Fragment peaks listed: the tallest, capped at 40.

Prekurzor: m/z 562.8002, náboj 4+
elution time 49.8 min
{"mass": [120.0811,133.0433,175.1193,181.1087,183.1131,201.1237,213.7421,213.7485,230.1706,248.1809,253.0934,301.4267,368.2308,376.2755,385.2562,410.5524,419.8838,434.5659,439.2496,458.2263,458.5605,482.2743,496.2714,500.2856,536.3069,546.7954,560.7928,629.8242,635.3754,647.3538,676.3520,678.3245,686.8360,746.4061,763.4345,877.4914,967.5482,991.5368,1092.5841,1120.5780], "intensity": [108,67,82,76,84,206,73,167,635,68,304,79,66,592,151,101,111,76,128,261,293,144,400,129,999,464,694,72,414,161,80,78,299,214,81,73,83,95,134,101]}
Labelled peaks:
120.08,F immonium
133.04,C(cam) immonium
230.17,intact tag
253.09,HD internal
376.28,y1
419.88,b8^3
439.25,b5^2
458.23,b9^3
458.56,b9^3 isotope
496.27,b6^2
500.29,b2-17
536.31,y2
560.79,b7^2
635.38,y3
647.35,b3-17
678.32,b9-17^2
686.84,b9^2
746.41,y4-17
877.49,b5
991.54,b6
1092.58,a7
1120.58,b7
Rank 1: [+229.1629]-RMFVNNEHDLQVC[+57.0215]K[+229.1629] [confident]
Formula: C91[13C]8H160N26[15N]2O27S2; Precursor error: +2.6 ppm; Share of listed intensity explained: 75%; Bond coverage: 8 of 13; Source protein: AP2-associated protein kinase 1 (Aak1, Q3UHJ0); Position in protein: 75-88; Order not shown by the fragments: R1-N5, L10-Q11

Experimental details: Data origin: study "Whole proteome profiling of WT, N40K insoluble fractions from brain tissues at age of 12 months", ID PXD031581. The material is from Mus musculus. Recorded for this sample: run type: fraction series; material: hippocampus; time: 12 months of age; extract: RIPA-insoluble fraction (8 M urea, 2% SDS); tmt mix: wild type and N40K transgenic; fraction: 15. The protease here was trypsin. The instrument was Q Exactive HF, and the fragmentation method was HCD.